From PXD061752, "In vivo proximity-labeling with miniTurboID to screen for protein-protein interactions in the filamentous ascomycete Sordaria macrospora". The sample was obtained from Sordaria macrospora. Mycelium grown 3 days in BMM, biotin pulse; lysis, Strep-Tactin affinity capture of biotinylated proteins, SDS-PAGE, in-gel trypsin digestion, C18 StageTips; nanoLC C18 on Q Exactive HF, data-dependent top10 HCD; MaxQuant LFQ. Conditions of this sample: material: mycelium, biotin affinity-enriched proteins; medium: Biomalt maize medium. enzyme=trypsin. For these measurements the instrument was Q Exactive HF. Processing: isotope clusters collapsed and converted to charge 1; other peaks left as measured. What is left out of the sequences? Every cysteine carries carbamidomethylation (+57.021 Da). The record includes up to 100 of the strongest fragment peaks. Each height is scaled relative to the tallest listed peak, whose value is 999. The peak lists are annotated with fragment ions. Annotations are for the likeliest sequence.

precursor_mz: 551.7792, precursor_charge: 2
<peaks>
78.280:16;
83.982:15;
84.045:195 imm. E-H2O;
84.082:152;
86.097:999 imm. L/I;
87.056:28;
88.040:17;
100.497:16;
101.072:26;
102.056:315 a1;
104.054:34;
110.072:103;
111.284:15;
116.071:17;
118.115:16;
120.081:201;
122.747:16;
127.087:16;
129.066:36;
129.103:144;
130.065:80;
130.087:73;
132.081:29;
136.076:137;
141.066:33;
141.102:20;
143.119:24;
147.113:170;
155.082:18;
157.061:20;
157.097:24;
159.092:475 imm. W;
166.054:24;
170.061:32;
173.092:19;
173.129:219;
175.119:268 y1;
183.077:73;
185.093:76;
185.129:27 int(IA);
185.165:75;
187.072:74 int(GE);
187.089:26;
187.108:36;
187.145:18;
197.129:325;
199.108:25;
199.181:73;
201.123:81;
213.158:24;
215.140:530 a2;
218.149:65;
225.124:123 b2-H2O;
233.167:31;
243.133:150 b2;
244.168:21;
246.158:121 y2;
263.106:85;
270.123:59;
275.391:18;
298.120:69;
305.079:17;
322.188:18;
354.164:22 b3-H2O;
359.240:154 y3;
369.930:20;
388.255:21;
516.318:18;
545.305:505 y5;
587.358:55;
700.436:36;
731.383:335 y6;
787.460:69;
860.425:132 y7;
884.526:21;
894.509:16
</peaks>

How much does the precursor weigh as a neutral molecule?
Mass (neutral) 1101.544 Da, computed as (m/z − 1.00728) × 2.

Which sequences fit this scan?
ELEWGEIAR
Estimated probability: 99%

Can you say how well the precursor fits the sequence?
The error is -1.5 ppm relative to the theoretical m/z of 551.7800.